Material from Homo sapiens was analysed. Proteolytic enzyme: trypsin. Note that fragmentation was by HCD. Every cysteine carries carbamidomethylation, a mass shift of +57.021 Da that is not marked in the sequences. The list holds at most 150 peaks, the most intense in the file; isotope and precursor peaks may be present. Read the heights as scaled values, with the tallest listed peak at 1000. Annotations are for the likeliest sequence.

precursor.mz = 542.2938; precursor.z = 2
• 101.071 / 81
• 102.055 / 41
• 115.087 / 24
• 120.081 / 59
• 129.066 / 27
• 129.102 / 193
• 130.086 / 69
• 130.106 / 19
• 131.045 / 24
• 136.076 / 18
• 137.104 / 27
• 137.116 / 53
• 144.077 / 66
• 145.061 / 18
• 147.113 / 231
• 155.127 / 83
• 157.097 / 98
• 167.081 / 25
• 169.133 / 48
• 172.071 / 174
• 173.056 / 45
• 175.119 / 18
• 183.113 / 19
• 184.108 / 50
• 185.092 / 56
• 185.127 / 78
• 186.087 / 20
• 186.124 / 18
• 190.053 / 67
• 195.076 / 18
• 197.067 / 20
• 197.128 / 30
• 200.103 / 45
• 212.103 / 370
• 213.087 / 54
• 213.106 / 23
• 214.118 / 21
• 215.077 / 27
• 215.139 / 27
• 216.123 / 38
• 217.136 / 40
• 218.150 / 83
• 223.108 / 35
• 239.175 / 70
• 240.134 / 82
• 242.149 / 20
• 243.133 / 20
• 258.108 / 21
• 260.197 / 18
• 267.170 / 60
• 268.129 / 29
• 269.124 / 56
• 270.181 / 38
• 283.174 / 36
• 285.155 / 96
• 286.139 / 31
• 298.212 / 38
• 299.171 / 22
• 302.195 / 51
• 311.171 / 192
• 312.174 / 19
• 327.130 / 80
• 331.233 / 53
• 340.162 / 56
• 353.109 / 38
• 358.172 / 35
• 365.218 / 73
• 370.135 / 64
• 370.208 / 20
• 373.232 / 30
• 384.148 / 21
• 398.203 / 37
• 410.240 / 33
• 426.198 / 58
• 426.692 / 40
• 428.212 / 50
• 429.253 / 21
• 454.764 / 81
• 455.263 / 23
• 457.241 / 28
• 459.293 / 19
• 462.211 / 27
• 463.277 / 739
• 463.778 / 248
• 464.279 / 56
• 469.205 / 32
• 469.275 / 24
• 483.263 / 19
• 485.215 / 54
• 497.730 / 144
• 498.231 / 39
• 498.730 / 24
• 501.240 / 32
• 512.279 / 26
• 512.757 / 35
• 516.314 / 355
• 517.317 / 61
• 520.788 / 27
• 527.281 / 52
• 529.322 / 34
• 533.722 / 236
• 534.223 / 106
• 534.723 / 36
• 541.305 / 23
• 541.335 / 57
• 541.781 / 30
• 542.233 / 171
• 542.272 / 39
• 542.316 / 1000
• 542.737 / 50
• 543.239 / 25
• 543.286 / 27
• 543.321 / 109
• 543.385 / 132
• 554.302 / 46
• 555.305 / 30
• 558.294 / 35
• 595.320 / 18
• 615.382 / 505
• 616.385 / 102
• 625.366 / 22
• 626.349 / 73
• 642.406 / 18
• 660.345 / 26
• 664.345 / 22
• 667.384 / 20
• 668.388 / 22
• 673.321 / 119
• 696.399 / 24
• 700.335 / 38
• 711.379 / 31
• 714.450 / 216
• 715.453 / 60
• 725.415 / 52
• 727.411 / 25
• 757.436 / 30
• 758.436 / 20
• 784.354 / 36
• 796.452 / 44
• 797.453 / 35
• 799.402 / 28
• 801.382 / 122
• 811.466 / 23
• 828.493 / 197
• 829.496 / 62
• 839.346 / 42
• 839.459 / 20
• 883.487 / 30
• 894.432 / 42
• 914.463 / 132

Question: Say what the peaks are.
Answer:
101.071	immonium Q
129.102	y1-H2O
130.086	y1-NH3
130.106	y1-H2O M+1
131.045	a1
147.113	y1
218.150	y2
285.155	internal-VGQ
299.171	internal-GQL
311.171	internal-PNV
312.174	internal-PNV M+1
331.233	y3
353.109	b3-NH3
370.135	b3
370.208	internal-NVVG
410.240	internal-PNVV
454.764	y9-NH3++
455.263	y9-NH3++ M+1
459.293	y4
463.277	y9++
463.778	y9++ M+1
464.279	y9++ M+2
469.205	b4
516.314	y5
517.317	y5 M+1
595.320	internal-PNVVGQ
615.382	y6
616.385	y6 M+1
714.450	y7
715.453	y7 M+1
811.466	y8-NH3
828.493	y8
829.496	y8 M+1

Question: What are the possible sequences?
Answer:
* [Carbamyl]-DPNVVGQLAK	99%

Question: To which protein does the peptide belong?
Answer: Succinate--CoA ligase [GDP-forming] subunit beta, mitochondrial (SUCLG2, Q96I99), residues 109 to 118.